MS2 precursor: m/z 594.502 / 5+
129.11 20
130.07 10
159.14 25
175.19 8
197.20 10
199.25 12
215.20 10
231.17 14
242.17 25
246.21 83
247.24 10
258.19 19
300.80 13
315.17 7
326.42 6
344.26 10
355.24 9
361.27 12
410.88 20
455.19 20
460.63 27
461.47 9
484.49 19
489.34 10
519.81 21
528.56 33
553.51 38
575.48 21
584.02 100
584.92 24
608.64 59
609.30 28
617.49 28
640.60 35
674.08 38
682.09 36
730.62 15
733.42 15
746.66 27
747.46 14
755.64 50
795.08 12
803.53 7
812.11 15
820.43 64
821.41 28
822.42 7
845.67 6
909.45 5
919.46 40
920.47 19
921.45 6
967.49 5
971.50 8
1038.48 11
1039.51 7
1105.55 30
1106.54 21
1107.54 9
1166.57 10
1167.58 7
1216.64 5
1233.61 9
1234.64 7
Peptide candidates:
#1 KESVAHWEAQITEIIQWVSDEKDAR (99%)
Modified residues: none
Formula: C131H202N36O43
Theoretical neutral mass: 2967.4726 Da
Bonds covered: 17 of 24
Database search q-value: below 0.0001
Fragment annotation:
| m/z | ion |
|---|---|
| 159.14 | immonium W |
| 175.19 | y1 |
| 246.21 | y2 |
| 258.19 | b2 |
| 344.26 | y3-17 |
| 361.27 | y3 |
| 410.88 | y7^2 or b7-18^2 |
| 484.49 | b8^2 |
| 489.34 | y4 |
| 519.81 | b9^2 |
| 553.51 | y9^2 |
| 584.02 | b10^2 |
| 617.49 | y10^2 |
| 640.60 | b11^2 |
| 674.08 | y11^2 |
| 682.09 | b12-18^2 |
| 730.62 | y12^2 |
| 733.42 | y6 |
| 755.64 | b13^2 |
| 795.08 | y13^2 |
| 812.11 | b14^2 |
| 820.43 | y7 |
| 821.41 | y7 isotope |
| 845.67 | y14^2 |
| 919.46 | y8 |
| 920.47 | y8 isotope |
| 967.49 | b8 |
| 1038.48 | b9 |
| 1039.51 | b9 isotope |
| 1105.55 | y9 |
| 1106.54 | y9 isotope |
| 1166.57 | b10 |
| 1167.58 | b10 isotope |
| 1216.64 | y10-17 |
| 1233.61 | y10 |
| 1234.64 | y10 isotope |

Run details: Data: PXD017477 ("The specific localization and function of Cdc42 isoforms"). The analysed material came from Homo sapiens. GFP-Trap pull-down from transfected HEK cell lysates, on-bead trypsin/LysC digestion, C18 StageTip desalting; nanoLC C18 50 cm, 100 min gradient, Orbitrap Fusion with HCD and ion-trap MS/MS; Sequest HT/Proteome Discoverer search results (.msf). The sample: strain: HEK; material: cell lysate; extract: GFP-Trap immunoprecipitation, on-bead trypsin/LysC digest; time: 2 days after transfection. Digest: trypsin. How were the spectra acquired? On Orbitrap Fusion, using HCD. Low-resolution MS/MS; allow 0.5 m/z on fragment masses.